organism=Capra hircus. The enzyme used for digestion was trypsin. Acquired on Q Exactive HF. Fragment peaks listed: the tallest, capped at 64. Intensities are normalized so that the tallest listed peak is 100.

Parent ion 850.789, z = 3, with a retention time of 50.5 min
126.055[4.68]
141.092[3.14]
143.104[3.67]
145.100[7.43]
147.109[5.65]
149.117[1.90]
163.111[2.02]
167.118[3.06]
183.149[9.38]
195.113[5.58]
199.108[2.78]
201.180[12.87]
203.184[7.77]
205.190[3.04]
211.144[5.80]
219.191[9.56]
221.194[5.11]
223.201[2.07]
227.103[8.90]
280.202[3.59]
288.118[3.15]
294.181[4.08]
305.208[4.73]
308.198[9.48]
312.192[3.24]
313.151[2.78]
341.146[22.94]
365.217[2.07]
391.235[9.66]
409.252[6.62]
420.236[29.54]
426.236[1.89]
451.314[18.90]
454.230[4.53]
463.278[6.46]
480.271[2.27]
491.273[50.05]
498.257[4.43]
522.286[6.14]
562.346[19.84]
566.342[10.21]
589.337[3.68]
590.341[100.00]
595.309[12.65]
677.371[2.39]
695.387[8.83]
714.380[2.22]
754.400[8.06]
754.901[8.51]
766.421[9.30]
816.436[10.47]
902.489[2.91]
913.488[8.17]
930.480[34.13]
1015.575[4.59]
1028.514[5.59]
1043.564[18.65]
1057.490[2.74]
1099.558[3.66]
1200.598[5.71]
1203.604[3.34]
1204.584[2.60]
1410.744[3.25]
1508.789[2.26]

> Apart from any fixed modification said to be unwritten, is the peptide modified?
Yes, as follows: an iTRAQ 8-plex tag on the N-terminus and an iTRAQ 8-plex tag on K18.

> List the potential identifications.
(itraq8)-DAVPENLPPLTADFAEDK(itraq8) (99%)

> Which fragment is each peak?
451.314 is y1, 566.342 is y2, 695.387 is y3, 766.421 is y4, 913.488 is y5, 1028.514 is y6, 1099.558 is y7, 1200.598 is y8, 1410.744 is y10, 754.400 is y11++, 420.236 is b1, 491.273 is b2, 590.341 is b3, 816.436 is b5, 930.480 is b6, 1043.564 is b7, 677.371 is y3-H2O, 463.278 is a2, 562.346 is a3, 902.489 is a6, 167.118 is int(PP-CO), 183.149 is int(LP-CO), 195.113 is int(PP), 199.108 is int(PE-CO), 211.144 is int(LP), 227.103 is int(PE), 288.118 is int(TAD), 294.181 is int(PLT-H2O), 308.198 is int(LPP), 312.192 is int(PLT), 341.146 is int(PEN), 454.230 is int(PENL), 595.309 is int(PPLTAD), 754.901 is y11++ isotope

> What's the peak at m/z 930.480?
m/z 930.480, ion b6, the first 6 residues (DAVPEN), charge 1+.

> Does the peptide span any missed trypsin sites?
None.

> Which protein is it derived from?
Albumin (B3VHM9), residues 295 to 312; it is shared, with other genes numbering 1.